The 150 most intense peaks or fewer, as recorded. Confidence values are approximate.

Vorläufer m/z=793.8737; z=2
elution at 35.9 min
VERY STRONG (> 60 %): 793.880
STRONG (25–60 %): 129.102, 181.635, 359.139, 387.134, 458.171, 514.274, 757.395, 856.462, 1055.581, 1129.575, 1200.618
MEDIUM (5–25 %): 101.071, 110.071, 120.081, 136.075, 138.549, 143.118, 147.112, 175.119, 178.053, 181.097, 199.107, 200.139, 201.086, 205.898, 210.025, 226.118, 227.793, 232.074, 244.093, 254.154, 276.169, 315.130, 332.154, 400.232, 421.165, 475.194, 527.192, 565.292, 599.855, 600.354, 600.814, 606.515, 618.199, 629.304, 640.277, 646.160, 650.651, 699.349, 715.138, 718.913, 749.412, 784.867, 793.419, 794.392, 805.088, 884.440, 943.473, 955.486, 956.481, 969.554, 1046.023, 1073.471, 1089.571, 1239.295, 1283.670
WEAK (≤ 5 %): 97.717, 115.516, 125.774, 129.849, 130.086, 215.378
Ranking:
* C[Pyro-carbamidomethyl]SGVAC[Carbamidomethyl]LVKDNPQR - 70%
Neutral mass: 1585.733 Da
Interpreted peaks: Q immonium 101.071 | y1 175.119 | int. PQ 226.118 | int. AC[Carbamidomethyl] 232.074 | a4 359.139 | b4 387.134 | y3 400.232 | b5 458.171 | y4 514.274 | y9 2+ 565.292 | y10 2+ 600.814 | b6 618.199 | y5 629.304 | y6 757.395 | parent-H2O 2+ 784.867 | parent 2+ 793.880 | y7 856.462 | y8 969.554 | b10 1073.471 | y9 1129.575 | y10 1200.618

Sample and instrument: The sample derives from Mus musculus. Sample conditions: material: keratinocytes; genotype: Cre-inducible TurboID-MAP3K1 transgenic. Proteolytic enzyme: trypsin. Run on Orbitrap Eclipse, fragmented with HCD.